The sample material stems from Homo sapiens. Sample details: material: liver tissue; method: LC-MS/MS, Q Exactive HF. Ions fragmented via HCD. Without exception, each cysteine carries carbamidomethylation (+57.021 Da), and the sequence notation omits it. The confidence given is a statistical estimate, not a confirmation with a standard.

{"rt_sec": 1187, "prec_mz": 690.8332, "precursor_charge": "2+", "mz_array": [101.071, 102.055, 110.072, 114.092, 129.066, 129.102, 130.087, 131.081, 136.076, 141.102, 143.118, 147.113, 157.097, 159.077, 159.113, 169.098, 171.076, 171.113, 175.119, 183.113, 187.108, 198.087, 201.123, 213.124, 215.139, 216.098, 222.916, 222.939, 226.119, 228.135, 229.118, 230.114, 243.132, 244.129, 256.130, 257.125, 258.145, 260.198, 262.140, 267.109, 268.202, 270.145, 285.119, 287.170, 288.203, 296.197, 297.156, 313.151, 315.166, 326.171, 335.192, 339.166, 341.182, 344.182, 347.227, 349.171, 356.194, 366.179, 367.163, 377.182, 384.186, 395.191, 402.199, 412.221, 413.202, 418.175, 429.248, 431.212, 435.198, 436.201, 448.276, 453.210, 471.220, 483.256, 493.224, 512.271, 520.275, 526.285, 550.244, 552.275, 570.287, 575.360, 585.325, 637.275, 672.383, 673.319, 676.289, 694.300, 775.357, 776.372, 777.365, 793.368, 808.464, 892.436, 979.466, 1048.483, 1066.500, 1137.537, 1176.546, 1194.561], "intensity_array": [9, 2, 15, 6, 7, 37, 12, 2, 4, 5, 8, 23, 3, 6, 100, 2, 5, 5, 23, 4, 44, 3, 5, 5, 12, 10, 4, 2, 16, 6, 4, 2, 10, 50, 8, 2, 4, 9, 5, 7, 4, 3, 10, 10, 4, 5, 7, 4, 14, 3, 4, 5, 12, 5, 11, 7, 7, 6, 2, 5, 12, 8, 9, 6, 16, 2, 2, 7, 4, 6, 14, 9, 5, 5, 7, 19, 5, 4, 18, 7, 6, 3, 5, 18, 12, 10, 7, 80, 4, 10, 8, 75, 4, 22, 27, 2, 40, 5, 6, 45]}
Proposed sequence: SVGASSVVGSGGSSDK (0.99)
Mods: none
Calculated mass: 1379.6529 Da
Intensity explained: 66%
Protein's organism: Homo sapiens
Identified fragments:
y1	147.113
y2	262.140
y3	349.171
y4	436.201
y5	493.224
y6	550.244
y7	637.275
y8	694.300
y9	793.368
y10	892.436
y11	979.466
y12	1066.500
y13	1137.537
y14	1194.561
b2	187.108
b3	244.129
b4	315.166
b5	402.199
y1-H2O	129.102
y1-NH3	130.087
y8-H2O	676.289
y9-H2O	775.357
y12-H2O	1048.483
y14-H2O	1176.546
b2-H2O	169.098
b3-H2O	226.119
b4-H2O	297.156
b5-H2O	384.186
b6-H2O	471.220
b7-H2O	570.287
a2	159.113
a4	287.170
internal GA-CO	101.071
internal GA	129.066
internal AS-CO	131.081
internal VG	157.097
internal AS	159.077
internal GAS-H2O	198.087
internal GAS	216.098
internal VGA	228.135